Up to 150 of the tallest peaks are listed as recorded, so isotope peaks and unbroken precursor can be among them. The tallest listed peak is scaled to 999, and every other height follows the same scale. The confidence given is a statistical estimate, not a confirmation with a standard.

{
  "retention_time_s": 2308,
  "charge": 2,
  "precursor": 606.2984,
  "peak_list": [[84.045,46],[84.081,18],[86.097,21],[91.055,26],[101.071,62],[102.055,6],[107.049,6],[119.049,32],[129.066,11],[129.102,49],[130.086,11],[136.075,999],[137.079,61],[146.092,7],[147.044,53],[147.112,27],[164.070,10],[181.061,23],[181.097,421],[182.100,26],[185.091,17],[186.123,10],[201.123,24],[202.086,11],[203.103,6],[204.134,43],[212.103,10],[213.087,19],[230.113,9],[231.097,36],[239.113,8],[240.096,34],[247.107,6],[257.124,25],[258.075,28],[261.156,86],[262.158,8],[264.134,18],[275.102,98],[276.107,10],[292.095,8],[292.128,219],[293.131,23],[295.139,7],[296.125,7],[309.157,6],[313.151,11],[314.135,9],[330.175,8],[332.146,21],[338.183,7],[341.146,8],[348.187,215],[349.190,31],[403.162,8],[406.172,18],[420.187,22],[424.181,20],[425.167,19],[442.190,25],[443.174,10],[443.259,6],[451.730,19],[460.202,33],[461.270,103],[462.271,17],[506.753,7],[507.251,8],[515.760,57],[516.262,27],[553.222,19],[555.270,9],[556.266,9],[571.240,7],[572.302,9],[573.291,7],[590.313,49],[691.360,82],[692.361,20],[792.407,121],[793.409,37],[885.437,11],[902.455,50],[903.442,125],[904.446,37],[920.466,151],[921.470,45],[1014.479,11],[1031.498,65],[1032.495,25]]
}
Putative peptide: YQQTTEISGGK
Conf.: near certain
Mods: none
Chemical formula: C51H82N14O20
Theoretical neutral mass: 1210.5830 Da
Mass error: -0.6 ppm
Observed mass: 1210.582 Da
Labelled peaks:
136.075  imm. Y
292.128  b2
348.187  y4
920.466  y9
903.442  y9-NH3
792.407  y8
461.270  y5
275.102  b2-NH3
261.156  y3
691.360  y7
1031.498  y10-NH3
101.071  imm. Q
137.079  imm. Y iso1
515.760  y10-H2O^2+
902.455  y9-H2O
590.313  y6
129.102  y1-H2O
84.045  imm. E-H2O
921.470  y9 iso1
204.134  y2
904.446  y9-NH3 iso1
793.409  y8 iso1
231.097  internal TE
460.202  internal QTTE
349.190  y4 iso1
147.112  y1
516.262  y10-H2O^2+ iso1
257.124  internal QQ
1032.495  y10-NH3 iso1
201.123  internal IS
293.131  b2 iso1
420.187  b3
332.146  internal TTE
86.097  imm. L/I
692.361  y7 iso1
451.730  y9-H2O^2+
213.087  internal TE-H2O
84.081  imm. K-NH3
264.134  a2
462.271  y5 iso1
185.091  internal TT-H2O
130.086  y1-NH3
212.103  internal QT-H2O
276.107  b2-NH3 iso1
186.123  y2-H2O
314.135  internal TTE-H2O
572.302  y6-H2O
230.113  internal QT
403.162  b3-NH3
330.175  y4-H2O
262.158  y3 iso1
573.291  y6-NH3
443.259  y5-H2O
102.055  imm. E
203.103  internal TT

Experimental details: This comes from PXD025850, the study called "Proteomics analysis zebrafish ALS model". Taxon: Danio rerio. Sample details: material: whole larvae; time: 6 days post fertilization. The digestion used trypsin. Which instrument? Q Exactive.